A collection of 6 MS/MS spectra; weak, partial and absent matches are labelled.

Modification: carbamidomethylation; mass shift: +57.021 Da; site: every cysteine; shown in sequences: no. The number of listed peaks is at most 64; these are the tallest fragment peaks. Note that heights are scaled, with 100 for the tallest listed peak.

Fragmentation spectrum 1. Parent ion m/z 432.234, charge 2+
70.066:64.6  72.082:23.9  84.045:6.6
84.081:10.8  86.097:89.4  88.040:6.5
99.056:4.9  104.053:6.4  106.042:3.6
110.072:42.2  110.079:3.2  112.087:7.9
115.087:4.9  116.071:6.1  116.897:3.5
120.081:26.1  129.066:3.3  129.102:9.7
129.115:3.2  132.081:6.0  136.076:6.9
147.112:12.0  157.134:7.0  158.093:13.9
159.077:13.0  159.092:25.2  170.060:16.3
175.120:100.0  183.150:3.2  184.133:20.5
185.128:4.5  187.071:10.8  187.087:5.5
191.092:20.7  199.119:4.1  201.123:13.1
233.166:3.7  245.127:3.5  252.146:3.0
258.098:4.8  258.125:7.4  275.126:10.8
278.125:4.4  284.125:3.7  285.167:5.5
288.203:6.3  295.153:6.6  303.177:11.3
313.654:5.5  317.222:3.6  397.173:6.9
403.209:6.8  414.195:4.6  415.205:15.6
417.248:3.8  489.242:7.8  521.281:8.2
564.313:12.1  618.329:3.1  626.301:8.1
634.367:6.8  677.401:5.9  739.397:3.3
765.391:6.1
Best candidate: DALFELR
Conf.: 0.98
Alternative assignments: none found
Elemental formula: C39H62N10O12
Explained intensity: 39%
From protein: Erythronolide synthase, modules 1 and 2 (eryA4, A0ABY3YT70)
Order not shown by the fragments: D1-A2
Explained peaks:
- immonium E-H2O, 84.045
- immonium L/I, 86.097
- a1, 88.040
- immonium R-NH3, 112.087
- immonium F, 120.081
- immonium R, 129.115
- y1-NH3, 158.093
- a2, 159.077
- y1, 175.120
- b2, 187.071
- y2, 288.203
- y3, 417.248
- y4, 564.313
- y5, 677.401

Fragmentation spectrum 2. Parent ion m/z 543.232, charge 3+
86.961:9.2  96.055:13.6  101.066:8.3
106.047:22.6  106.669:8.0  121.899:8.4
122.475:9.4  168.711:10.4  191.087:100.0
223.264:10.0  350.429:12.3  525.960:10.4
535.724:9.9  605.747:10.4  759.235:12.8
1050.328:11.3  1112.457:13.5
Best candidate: M(+15.99)REAETM(+15.99)AEEWGR
Conf.: 0.60
Alternative assignments: none found
Explained peaks:
- b10²⁺, 605.747

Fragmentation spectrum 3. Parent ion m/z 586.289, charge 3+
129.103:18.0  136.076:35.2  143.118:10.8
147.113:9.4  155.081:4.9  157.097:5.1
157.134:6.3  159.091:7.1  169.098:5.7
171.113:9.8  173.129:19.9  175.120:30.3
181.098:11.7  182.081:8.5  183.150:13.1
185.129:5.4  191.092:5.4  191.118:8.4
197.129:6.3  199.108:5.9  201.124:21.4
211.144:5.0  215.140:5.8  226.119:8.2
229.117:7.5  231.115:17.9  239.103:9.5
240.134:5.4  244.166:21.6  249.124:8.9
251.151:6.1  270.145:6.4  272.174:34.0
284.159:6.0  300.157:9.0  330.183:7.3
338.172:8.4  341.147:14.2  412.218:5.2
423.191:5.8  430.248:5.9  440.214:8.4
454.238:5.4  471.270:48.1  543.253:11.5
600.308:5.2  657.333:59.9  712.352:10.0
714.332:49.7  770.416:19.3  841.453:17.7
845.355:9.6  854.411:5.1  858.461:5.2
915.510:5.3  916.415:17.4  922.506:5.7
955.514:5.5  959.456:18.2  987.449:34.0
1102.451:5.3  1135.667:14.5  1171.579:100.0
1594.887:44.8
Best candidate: RAGGGWEMAAIGEPAAGR
Conf.: 0.90
Alternative assignments: none found
Elemental formula: C74H117N25O23S
Explained intensity: 35%
From protein: Stress response protein SCP2 (yceC1, A0ABY3YVC0)
Order not shown by the fragments: R1-E7, P14-G17
Explained peaks:
- immonium W, 159.091
- y1, 175.120
- internal PAA, 240.134
- internal IGE, 300.157
- b8²⁺, 423.191
- y5-NH3, 454.238
- y5, 471.270
- y6, 600.308
- y7, 657.333
- b7, 714.332
- y8, 770.416
- y9, 841.453
- b9, 916.415
- a10, 959.456
- b10, 987.449

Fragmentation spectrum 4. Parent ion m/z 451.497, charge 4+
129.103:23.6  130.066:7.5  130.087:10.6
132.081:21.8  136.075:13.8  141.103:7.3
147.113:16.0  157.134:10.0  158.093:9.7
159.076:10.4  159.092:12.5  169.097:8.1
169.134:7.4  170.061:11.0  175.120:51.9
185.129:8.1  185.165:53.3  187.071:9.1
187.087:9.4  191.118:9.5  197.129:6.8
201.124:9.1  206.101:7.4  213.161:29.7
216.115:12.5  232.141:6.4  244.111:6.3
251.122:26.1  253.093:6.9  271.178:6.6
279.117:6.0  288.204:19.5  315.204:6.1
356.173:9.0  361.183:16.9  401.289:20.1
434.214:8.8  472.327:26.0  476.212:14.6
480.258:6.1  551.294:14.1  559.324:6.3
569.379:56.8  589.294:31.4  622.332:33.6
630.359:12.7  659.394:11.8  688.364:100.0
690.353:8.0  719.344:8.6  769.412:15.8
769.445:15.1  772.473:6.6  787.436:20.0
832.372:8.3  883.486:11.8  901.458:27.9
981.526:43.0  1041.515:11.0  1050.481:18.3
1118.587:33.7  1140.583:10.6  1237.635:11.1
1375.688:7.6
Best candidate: AFHAQDKHDLAPAILR
Conf.: 0.90
Alternative assignments: none found
Elemental formula: C81H127N25O22
Explained intensity: 21%
From protein: Uncharacterized protein (SRIMR7_21585, A0ABY3Z4Q3)
Order not shown by the fragments: A1-H3, A4-D9, L10-A11
Explained peaks:
- y1-NH3, 158.093
- y1, 175.120
- a2, 191.118
- y2-NH3, 271.178
- y2, 288.204
- b3, 356.173
- y3, 401.289
- y4, 472.327
- y5, 569.379
- b9, 1050.481

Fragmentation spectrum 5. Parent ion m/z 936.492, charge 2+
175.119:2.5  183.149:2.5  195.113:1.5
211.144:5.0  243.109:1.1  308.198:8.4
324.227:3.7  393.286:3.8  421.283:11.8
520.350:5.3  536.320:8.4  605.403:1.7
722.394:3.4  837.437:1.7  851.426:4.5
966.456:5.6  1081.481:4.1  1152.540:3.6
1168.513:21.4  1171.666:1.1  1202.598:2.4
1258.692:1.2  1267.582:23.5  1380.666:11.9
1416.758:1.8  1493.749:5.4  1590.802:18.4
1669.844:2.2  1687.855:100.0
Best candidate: LAPPLIVSDDEADTFLR
Conf.: 0.99
Alternative assignments: none found
Elemental formula: C84H134N20O28
Explained intensity: 92%
From protein: Acetylornithine aminotransferase (argD2, A0ABY3ZAG6)
Order not shown by the fragments: L1-A2, E11-D13, T14-L16
Explained peaks:
- y1, 175.119
- internal PL-CO, 183.149
- internal PP, 195.113
- internal PL, 211.144
- internal PPL, 308.198
- internal PLI, 324.227
- internal PPLI, 421.283
- internal PPLIV, 520.350
- y4, 536.320
- b6, 605.403
- y7, 851.426
- y8, 966.456
- y9, 1081.481
- y10, 1168.513
- y11, 1267.582
- y12, 1380.666
- y13, 1493.749
- y14, 1590.802
- y15-H2O, 1669.844
- y15, 1687.855

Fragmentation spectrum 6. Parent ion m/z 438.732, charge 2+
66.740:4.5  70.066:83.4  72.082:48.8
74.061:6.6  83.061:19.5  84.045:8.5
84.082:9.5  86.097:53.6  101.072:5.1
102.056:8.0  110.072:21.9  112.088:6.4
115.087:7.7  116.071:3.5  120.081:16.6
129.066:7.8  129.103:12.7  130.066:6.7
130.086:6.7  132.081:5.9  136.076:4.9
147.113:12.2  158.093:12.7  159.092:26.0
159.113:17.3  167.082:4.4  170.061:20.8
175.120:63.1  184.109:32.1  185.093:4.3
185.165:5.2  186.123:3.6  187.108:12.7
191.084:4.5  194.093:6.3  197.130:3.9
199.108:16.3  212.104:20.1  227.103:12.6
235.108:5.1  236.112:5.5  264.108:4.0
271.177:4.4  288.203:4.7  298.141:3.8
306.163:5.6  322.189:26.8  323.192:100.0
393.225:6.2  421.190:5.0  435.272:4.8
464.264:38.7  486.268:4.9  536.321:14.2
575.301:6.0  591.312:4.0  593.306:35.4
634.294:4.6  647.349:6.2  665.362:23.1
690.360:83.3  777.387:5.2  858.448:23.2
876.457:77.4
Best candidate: VSPEAFAR
Conf.: 0.99
Alternative assignments: none found
Elemental formula: C39H61N11O12
Explained intensity: 47%
From protein: Phosphoglucosamine mutase (glmM, A0ABY3Z3M7)
Order not shown by the fragments: F6-A7
Explained peaks:
- immonium P, 70.066
- immonium V, 72.082
- immonium E-H2O, 84.045
- immonium E, 102.056
- immonium R-NH3, 112.088
- immonium F, 120.081
- y1-NH3, 158.093
- a2, 159.113
- y1, 175.120
- b2, 187.108
- internal PEA, 298.141
- y3, 393.225
- y4, 464.264
- y5-H2O, 575.301
- y5, 593.306
- y6, 690.360
- y7, 777.387
- precursor, 876.457

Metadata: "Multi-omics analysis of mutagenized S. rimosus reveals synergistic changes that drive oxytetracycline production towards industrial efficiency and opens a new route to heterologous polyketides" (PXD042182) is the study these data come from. The analysed material came from Streptomyces rimosus subsp. rimosus. The enzyme used for digestion was trypsin. The measurements were made on Q Exactive HF. Fragment peaks have been charge-reduced to 1+ wherever their charge could be determined.